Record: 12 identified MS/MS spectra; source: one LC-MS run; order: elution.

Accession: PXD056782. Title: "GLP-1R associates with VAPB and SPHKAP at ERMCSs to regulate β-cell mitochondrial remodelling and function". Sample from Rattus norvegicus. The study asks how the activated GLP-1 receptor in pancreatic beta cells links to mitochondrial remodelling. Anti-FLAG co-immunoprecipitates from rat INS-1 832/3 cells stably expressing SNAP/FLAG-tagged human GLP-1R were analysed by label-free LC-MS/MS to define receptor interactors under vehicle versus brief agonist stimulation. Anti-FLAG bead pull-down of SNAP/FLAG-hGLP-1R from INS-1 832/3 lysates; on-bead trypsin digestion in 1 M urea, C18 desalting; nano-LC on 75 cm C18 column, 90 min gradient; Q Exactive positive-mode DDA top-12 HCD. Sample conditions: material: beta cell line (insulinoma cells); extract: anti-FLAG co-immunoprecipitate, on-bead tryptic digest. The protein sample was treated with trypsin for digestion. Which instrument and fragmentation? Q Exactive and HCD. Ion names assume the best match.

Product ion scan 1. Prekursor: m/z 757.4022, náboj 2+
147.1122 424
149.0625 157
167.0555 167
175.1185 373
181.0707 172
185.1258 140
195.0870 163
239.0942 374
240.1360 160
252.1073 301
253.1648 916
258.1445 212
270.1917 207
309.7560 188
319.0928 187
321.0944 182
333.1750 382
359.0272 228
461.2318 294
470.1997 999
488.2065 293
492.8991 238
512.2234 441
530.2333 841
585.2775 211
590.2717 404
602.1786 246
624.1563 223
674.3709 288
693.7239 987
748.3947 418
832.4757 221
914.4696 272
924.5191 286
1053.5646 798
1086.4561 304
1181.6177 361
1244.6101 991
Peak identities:
147.1122	y1 +K
333.1750	y3 +GE
461.2318	y5 +GA
590.2717	y6 +E
1244.6101	y13
270.1917	b2 +LR
924.5191	b9
1053.5646	b10 +E
1181.6177	b12 +GA
258.1445	y2-H2O
253.1648	b2-NH3
748.3947	parent-H2O²⁺
Matches: {"LRPAATSQVEGAGEK": "90%"}
Molecular formula: C63H108N20O23; Precursor mass error: +0.2 ppm; Bonds covered: 5 of 14; Organism: Rattus norvegicus

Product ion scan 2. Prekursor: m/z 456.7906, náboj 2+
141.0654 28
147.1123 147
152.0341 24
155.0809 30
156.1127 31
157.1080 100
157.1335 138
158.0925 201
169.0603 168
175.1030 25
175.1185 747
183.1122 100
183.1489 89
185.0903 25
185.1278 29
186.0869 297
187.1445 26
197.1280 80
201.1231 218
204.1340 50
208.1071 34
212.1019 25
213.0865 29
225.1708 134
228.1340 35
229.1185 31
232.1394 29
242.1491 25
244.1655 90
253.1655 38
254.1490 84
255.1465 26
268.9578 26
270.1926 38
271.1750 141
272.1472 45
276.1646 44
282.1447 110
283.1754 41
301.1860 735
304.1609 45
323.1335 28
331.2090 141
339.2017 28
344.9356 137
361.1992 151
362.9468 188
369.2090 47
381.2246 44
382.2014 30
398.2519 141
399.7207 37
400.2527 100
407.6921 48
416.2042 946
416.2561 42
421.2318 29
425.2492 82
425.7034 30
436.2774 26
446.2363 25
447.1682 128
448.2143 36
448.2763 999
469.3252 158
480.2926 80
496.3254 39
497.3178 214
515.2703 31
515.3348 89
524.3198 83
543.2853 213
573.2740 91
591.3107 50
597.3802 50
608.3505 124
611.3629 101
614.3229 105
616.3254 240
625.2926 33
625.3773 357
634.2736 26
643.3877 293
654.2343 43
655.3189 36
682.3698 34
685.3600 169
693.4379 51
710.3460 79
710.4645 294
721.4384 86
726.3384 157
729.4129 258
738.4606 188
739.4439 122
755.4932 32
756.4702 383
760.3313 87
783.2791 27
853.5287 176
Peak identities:
175.1185	y1 +R
416.2561	y3 +QL
515.3348	y4 +V
643.3877	y5 +Q
756.4702	y6 +L
270.1926	b2 +RL
398.2519	b3 +Q
497.3178	b4 +V
625.3773	b5 +Q
738.4606	b6 +L
157.1080	y1-H2O
158.0925	y1-NH3
271.1750	y2-NH3
739.4439	y6-NH3
253.1655	b2-NH3
381.2246	b3-NH3
480.2926	b4-NH3
608.3505	b5-NH3
721.4384	b6-NH3
469.3252	a4
597.3802	a5
710.4645	a6
448.2763	parent-NH3²⁺
Matches: {"RLQVQLR": "99%"}
Molecular formula: C39H73N15O10; Precursor mass error: +0.2 ppm; Bonds covered: 6 of 6; Organism: Rattus norvegicus

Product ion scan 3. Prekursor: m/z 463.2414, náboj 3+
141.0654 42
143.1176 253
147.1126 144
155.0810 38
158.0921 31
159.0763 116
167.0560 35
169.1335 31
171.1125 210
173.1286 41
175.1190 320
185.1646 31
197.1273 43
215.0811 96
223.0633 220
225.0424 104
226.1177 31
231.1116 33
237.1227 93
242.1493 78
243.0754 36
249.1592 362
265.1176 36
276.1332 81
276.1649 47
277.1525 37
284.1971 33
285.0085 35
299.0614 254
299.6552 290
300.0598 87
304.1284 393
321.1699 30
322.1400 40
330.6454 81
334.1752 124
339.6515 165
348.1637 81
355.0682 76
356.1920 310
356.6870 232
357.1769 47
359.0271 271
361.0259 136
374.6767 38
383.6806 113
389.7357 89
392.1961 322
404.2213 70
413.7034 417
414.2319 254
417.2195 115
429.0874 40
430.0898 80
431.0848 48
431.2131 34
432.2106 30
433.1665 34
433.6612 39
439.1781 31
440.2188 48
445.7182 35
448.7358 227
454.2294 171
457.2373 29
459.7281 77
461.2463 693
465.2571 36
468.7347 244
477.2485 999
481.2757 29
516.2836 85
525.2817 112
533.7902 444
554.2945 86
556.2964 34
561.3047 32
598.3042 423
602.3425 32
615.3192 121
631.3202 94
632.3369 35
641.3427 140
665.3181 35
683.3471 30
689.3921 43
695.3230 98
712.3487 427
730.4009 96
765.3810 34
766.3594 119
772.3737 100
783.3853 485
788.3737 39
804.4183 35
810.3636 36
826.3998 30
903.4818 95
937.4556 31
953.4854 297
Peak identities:
175.1190	y1 +R
276.1649	y2 +T
404.2213	y3 +Q
461.2463	y4 +G
598.3042	y5 +H
299.6552	y5²⁺
712.3487	y6 +N
783.3853	y7 +A
392.1961	y7²⁺
448.7358	y8²⁺ +L
953.4854	y9 +G
477.2485	y9²⁺
533.7902	y10²⁺ +L
615.3192	y11²⁺ +Y
159.0763	b2 +GT
322.1400	b3 +Y
158.0921	y1-NH3
695.3230	y6-NH3
348.1637	y6-NH3²⁺
765.3810	y7-H2O
766.3594	y7-NH3
383.6806	y7-NH3²⁺
440.2188	y8-NH3²⁺
468.7347	y9-NH3²⁺
525.2817	y10-NH3²⁺
141.0654	b2-H2O
304.1284	b3-H2O
457.2373	parent-H2O³⁺
143.1176	internal-LG-CO
171.1125	internal-LG
237.1227	internal-TY-CO
242.1493	internal-GLA
249.1592	internal-YL-CO
265.1176	internal-TY
277.1525	internal-YL
284.1971	internal-LGL
334.1752	internal-YLG
356.1920	internal-GLAN
Matches: {"GTYLGLANHGQTR": "99%"}
Molecular formula: C59H94N20O19; Precursor mass error: +1.4 ppm; Bonds covered: 11 of 12; Organism: Rattus norvegicus

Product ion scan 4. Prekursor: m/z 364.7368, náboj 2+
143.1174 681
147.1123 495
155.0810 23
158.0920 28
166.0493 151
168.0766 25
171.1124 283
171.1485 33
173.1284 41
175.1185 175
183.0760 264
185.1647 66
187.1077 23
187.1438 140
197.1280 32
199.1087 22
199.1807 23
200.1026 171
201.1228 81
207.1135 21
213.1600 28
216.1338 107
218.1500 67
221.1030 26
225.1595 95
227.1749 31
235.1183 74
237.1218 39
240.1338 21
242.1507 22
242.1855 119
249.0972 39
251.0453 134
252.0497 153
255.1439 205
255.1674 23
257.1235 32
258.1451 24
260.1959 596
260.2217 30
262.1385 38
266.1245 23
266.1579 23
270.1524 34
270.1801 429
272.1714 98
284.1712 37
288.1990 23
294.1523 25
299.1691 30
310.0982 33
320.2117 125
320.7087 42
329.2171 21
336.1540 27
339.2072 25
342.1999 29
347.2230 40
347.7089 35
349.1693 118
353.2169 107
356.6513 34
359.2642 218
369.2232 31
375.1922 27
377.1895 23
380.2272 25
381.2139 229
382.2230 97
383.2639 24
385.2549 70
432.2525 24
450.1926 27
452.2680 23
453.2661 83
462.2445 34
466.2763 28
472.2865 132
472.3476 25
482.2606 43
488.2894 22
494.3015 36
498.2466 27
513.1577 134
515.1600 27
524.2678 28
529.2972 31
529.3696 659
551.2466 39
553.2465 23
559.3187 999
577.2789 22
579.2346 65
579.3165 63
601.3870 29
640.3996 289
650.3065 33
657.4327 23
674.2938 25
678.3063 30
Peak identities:
147.1123	y1 +K
260.1959	y2 +L
359.2642	y3 +V
472.3476	y4 +I
529.3696	y5 +G
657.4327	y6 +Q
329.2171	y6²⁺
200.1026	b2 +AQ
257.1235	b3 +G
242.1855	y2-H2O
640.3996	y6-NH3
183.0760	b2-NH3
270.1801	internal-GIV
299.1691	internal-QGI
383.2639	internal-GIVL
Matches: {"AQGIVLK": "99%"}
Molecular formula: C33H61N9O9; Precursor mass error: -0.2 ppm; Bonds covered: 6 of 6; Organism: Rattus norvegicus

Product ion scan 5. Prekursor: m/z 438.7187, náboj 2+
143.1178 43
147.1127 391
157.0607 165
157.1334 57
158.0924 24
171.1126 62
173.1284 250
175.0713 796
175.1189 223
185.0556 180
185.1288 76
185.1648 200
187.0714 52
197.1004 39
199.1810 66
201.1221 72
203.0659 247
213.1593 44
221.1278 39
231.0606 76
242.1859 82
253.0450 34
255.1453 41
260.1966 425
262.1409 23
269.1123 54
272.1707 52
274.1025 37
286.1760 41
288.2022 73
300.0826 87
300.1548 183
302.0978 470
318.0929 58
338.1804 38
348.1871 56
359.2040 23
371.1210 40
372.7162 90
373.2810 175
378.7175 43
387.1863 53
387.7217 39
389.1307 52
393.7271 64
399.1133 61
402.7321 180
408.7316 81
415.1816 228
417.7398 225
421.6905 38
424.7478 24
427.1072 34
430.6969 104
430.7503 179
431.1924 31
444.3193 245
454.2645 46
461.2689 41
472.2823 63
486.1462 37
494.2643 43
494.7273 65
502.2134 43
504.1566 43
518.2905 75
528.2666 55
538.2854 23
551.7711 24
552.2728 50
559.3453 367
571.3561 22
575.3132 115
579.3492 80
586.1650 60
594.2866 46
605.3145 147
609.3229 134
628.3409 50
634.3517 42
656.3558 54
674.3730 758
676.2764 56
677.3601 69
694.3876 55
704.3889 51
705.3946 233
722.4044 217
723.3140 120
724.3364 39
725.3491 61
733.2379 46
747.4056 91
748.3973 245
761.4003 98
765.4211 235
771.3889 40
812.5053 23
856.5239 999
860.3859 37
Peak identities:
147.1127	y1 +K
260.1966	y2 +L
373.2810	y3 +L
444.3193	y4 +A
559.3453	y5 +D
674.3730	y6 +D
761.4003	y7 +S
203.0659	b2 +DS
318.0929	b3 +D
504.1566	b5 +DA
242.1859	y2-H2O
656.3558	y6-H2O
185.0556	b2-H2O
300.0826	b3-H2O
486.1462	b5-H2O
175.0713	a2
300.1548	internal-DAL
302.0978	internal-DDA
389.1307	internal-SDDA
415.1816	internal-DDAL
Matches: {"DSDDALLK": "99%"}
Molecular formula: C36H61N9O16; Precursor mass error: -0.9 ppm; Bonds covered: 7 of 7; Organism: Rattus norvegicus

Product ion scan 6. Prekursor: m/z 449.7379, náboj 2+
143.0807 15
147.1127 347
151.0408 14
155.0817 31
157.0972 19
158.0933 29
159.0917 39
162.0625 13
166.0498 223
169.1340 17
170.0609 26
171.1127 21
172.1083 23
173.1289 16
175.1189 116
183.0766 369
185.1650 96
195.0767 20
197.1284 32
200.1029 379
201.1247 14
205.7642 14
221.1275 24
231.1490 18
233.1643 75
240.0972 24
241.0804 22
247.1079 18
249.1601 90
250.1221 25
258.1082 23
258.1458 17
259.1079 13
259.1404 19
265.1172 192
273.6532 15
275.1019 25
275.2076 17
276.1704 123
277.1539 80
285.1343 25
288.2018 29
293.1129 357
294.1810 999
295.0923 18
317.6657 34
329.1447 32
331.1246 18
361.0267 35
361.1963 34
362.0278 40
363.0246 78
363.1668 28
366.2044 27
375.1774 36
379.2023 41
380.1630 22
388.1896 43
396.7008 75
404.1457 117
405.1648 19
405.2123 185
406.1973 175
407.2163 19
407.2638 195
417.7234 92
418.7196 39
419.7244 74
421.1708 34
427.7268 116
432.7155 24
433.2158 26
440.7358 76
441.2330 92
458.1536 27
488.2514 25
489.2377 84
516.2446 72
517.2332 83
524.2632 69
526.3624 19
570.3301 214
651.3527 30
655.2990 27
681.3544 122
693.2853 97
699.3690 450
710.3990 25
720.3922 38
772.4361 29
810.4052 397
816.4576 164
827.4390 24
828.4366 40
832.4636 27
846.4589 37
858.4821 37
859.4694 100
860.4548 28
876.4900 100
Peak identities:
147.1127	y1 +K
294.1810	y2 +F
407.2638	y3 +I
570.3301	y4 +Y
699.3690	y5 +E
827.4390	y6 +Q
200.1029	b2 +AQ
329.1447	b3 +E
276.1704	y2-H2O
277.1539	y2-NH3
681.3544	y5-H2O
810.4052	y6-NH3
405.2123	y6-H2O²⁺
183.0766	b2-NH3
172.1083	a2
440.7358	parent-H2O²⁺
240.0972	internal-QE-H2O
258.1082	internal-QE
265.1172	internal-EY-CO
275.1019	internal-EY-H2O
293.1129	internal-EY
388.1896	internal-EYI-H2O
406.1973	internal-EYI
421.1708	internal-QEY
Matches: {"AQEYIFK": "99%"}
Molecular formula: C43H63N9O12; Precursor mass error: +1.8 ppm; Bonds covered: 6 of 6; Organism: Rattus norvegicus

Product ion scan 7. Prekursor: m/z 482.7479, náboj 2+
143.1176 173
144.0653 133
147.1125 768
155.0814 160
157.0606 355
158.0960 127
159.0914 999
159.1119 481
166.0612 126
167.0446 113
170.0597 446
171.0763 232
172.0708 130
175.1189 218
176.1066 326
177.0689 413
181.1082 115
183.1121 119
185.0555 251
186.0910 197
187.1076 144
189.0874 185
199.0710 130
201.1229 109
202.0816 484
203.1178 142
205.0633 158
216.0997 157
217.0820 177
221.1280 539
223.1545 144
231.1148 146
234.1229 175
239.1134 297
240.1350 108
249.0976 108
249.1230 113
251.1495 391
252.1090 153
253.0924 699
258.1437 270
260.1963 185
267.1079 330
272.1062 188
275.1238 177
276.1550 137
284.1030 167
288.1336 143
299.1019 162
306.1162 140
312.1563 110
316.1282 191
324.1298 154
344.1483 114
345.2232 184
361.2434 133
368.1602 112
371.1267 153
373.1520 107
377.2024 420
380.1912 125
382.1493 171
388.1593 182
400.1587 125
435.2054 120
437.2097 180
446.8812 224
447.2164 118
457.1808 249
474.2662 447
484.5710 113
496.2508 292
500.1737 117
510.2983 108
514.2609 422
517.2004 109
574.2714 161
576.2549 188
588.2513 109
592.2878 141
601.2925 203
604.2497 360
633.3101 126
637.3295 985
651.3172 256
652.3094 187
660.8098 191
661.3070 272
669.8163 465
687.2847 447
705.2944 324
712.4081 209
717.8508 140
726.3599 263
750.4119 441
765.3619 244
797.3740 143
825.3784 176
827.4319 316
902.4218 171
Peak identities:
147.1125	y1 +K
260.1963	y2 +I
361.2434	y3 +T
827.4319	y7
253.0924	b2 +HD
400.1587	b3 +F
457.1808	b4 +G
604.2497	b5 +F
705.2944	b6 +T
382.1493	b3-H2O
687.2847	b6-H2O
344.1483	b6-H2O²⁺
576.2549	a5
Matches: {"HDFGFTIK": "99%"}
Molecular formula: C46H65N11O12; Precursor mass error: -0.2 ppm; Bonds covered: 7 of 7

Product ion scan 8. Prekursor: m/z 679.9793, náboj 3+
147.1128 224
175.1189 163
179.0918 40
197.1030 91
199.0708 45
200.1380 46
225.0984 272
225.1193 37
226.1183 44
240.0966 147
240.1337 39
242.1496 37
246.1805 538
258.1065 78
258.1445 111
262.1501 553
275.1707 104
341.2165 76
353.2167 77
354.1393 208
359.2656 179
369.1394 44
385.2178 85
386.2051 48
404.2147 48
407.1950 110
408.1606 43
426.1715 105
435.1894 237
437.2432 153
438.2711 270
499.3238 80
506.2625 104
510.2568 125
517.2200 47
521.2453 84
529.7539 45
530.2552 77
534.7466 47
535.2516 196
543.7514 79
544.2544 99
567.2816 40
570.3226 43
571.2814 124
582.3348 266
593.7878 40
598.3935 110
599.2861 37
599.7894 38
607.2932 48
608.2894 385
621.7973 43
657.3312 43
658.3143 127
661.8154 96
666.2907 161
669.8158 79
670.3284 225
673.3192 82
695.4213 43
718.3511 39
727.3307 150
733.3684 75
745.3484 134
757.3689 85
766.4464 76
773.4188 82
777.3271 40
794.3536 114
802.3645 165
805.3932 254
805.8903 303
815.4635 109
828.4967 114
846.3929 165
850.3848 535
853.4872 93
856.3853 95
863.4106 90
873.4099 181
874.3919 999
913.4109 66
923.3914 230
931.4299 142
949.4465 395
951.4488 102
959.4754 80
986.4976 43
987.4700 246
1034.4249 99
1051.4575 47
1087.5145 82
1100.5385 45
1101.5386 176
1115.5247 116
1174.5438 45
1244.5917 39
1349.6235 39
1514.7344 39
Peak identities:
147.1128	y1 +K
275.1707	y2 +Q
404.2147	y3 +E
535.2516	y4 +M
666.2907	y5 +M
794.3536	y6 +Q
923.3914	y7 +E
1051.4575	y8 +Q
385.2178	b3 +RLD
571.2814	b5 +GE
658.3143	b6 +S
745.3484	b7 +S
874.3919	b8 +E
987.4700	b9 +L
1115.5247	b10 +Q
1244.5917	b11 +E
258.1445	y2-NH3
386.2051	y3-H2O
777.3271	y6-NH3
1034.4249	y8-NH3
517.2200	y8-H2O²⁺
727.3307	b7-H2O
856.3853	b8-H2O
846.3929	a8
959.4754	a9
Matches: {"RLDGESSELQEQMMEQK": "99%"}
Molecular formula: C81H136N24O33S2; Precursor mass error: +0.9 ppm; Bonds covered: 13 of 16; Organism: Rattus norvegicus

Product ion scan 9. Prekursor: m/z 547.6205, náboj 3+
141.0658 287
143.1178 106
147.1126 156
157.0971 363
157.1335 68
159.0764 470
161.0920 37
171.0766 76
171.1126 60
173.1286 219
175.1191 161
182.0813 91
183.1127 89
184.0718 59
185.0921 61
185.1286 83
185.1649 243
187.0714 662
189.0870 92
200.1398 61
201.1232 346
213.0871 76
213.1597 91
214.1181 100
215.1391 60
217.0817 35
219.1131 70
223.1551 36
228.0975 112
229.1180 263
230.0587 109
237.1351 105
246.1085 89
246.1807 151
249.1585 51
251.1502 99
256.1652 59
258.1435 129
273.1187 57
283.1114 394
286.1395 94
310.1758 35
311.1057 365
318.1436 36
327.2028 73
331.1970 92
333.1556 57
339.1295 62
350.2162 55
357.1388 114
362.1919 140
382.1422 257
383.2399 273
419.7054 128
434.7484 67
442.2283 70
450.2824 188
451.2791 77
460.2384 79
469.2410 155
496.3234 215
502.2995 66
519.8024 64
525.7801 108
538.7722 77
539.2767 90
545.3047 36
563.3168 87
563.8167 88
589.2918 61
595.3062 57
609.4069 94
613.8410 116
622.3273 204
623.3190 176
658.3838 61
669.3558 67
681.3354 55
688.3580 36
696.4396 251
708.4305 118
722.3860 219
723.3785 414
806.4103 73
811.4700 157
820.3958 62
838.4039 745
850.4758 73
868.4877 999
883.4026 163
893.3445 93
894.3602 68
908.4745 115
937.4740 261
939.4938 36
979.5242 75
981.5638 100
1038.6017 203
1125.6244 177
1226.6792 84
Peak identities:
147.1126	y1 +K
246.1807	y2 +V
383.2399	y3 +H
496.3234	y4 +L
609.4069	y5 +I
696.4396	y6 +S
811.4700	y7 +D
868.4877	y8 +G
434.7484	y8²⁺
981.5638	y9 +I
1038.6017	y10 +G
519.8024	y10²⁺
1125.6244	y11 +S
563.3168	y11²⁺
1226.6792	y12 +T
613.8410	y12²⁺
187.0714	b2 +GE
286.1395	b3 +V
850.4758	y8-H2O
669.3558	y13-H2O²⁺
159.0764	a2
258.1435	a3
228.0975	internal-TSG-H2O
246.1085	internal-TSG
350.2162	internal-LHV
563.8167	y11²⁺ isotope
Matches: {"GEVETSGIGDSILHVK": "99%"}
Molecular formula: C70H117N19O26; Precursor mass error: -1.2 ppm; Bonds covered: 14 of 15

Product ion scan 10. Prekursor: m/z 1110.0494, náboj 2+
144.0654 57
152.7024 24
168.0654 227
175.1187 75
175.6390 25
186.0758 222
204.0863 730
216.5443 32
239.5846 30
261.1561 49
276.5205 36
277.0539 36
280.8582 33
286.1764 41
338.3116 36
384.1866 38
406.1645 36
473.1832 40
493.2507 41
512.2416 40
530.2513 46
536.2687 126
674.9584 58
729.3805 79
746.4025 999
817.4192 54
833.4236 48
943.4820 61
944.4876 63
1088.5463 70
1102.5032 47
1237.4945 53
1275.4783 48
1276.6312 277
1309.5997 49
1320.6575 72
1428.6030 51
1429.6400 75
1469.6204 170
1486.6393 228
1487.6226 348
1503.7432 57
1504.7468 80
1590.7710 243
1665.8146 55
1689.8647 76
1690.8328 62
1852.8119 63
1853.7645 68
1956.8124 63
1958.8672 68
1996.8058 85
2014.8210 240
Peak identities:
261.1561	y2 +NK
536.2687	y5 +SST
746.4025	y7 +PL
1088.5463	y10 +ENV
1276.6312	y12 +GM
1503.7432	y14 +NL
1590.7710	y15 +S
1689.8647	y16 +V
530.2513	b6
943.4820	b10
729.3805	y7-NH3
384.1866	b5-H2O
512.2416	b6-H2O
1665.8146	b17-H2O
944.4876	b10 isotope
1504.7468	y14 isotope
Matches: {"ATTGAQVSNLGMENVPLSSTNK": "90%"}
Molecular formula: C91H155N27O35S; Precursor mass error: -2.6 ppm; Bonds covered: 8 of 21

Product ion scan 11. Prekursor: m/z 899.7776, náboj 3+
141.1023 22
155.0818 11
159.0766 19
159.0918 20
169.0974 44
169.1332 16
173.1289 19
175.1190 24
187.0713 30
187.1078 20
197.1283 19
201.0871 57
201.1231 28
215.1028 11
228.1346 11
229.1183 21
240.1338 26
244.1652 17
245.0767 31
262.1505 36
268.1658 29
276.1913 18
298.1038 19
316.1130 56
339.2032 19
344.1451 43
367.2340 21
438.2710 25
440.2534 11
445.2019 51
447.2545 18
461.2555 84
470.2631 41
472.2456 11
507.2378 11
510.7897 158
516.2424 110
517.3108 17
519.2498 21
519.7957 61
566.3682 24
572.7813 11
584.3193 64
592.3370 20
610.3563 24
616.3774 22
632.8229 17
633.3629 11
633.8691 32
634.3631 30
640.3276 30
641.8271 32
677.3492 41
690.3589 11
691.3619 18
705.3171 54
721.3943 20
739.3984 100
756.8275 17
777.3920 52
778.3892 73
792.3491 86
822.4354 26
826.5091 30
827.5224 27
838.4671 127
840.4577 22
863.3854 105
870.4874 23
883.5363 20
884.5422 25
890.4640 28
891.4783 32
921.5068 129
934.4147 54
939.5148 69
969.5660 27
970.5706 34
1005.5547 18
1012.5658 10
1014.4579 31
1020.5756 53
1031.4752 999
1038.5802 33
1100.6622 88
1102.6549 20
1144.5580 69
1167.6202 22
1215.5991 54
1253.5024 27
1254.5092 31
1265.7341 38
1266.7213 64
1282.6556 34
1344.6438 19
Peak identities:
175.1190	y1 +R
262.1505	y2 +S
519.2498	y4 +QE
705.3171	y6 +GE
792.3491	y7 +S
863.3854	y8 +A
934.4147	y9 +A
1031.4752	y10 +P
516.2424	y10²⁺
1144.5580	y11 +L
572.7813	y11²⁺
1215.5991	y12 +A
1344.6438	y13 +E
197.1283	b2 +VP
268.1658	b3 +A
367.2340	b4 +V
438.2710	b5 +A
610.3563	b7 +TA
739.3984	b8 +E
838.4671	b9 +V
939.5148	b10 +T
1038.5802	b11 +V
1167.6202	b12 +E
1282.6556	b13 +D
1014.4579	y10-NH3
507.2378	y10-H2O²⁺
721.3943	b8-H2O
921.5068	b10-H2O
1020.5756	b11-H2O
169.1332	a2
141.1023	internal-PA-CO
159.0766	internal-AS
169.0974	internal-PA
173.1289	internal-VT-CO
187.0713	internal-DA
201.0871	internal-AE
201.1231	internal-VT
229.1183	internal-EV
240.1338	internal-PAA
245.0767	internal-ED
298.1038	internal-EDA-H2O
316.1130	internal-EDA
339.2032	internal-PAVA
344.1451	internal-VED
440.2534	internal-PAVAT
Matches: {"VPAVATAEVTVEDAEALPAASGEQESR": "95%"}
Molecular formula: C113H185N31O45; Precursor mass error: -1.2 ppm; Bonds covered: 22 of 26; Organism: Rattus norvegicus

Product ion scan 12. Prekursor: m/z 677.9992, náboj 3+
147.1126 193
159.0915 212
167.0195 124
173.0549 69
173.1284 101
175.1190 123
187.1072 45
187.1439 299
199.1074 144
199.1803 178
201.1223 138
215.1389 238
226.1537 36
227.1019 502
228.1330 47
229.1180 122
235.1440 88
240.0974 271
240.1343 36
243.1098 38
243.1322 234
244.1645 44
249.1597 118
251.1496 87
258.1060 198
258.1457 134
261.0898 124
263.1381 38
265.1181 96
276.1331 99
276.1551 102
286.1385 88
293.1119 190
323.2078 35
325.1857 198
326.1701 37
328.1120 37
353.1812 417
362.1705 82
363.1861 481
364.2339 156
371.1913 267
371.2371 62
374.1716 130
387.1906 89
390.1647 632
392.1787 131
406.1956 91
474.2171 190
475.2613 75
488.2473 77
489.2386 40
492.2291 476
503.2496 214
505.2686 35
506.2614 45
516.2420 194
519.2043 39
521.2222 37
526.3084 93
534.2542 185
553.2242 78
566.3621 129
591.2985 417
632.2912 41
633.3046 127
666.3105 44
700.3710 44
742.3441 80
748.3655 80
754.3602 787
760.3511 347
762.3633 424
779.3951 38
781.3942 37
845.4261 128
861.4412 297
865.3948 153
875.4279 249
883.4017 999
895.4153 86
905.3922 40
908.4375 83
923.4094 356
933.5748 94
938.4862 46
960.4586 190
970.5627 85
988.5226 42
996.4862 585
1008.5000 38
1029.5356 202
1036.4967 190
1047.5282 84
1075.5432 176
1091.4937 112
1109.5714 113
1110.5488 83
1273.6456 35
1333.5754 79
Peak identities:
147.1126	y1 +K
276.1551	y2 +E
363.1861	y3 +S
492.2291	y4 +E
591.2985	y5 +V
754.3602	y6 +Y
883.4017	y7 +E
996.4862	y8 +I
1109.5714	y9 +L
258.1060	b2 +EQ
371.1913	b3 +I
534.2542	b4 +Y
760.3511	b6 +PE
923.4094	b7 +Y
1036.4967	b8 +L
258.1457	y2-H2O
474.2171	y4-H2O
865.3948	y7-H2O
240.0974	b2-H2O
353.1812	b3-H2O
516.2420	b4-H2O
742.3441	b6-H2O
506.2614	a4
895.4153	a7
1008.5000	a8
199.1074	internal-PE-CO
201.1223	internal-VE-CO
215.1389	internal-IE-CO
227.1019	internal-PE
229.1180	internal-VE
235.1440	internal-YV-CO
243.1322	internal-IE
263.1381	internal-YV
265.1181	internal-EY-CO
293.1119	internal-EY
374.1716	internal-EYV-H2O
390.1647	internal-YPE
392.1787	internal-EYV
406.1956	internal-EYL
503.2496	internal-IYPE
521.2222	internal-EYVE
553.2242	internal-YPEY
Matches: {"EQIYPEYLIEYVESEK": "99%"}
Molecular formula: C94H138N18O32; Precursor mass error: +1.6 ppm; Bonds covered: 13 of 15; Organism: Rattus norvegicus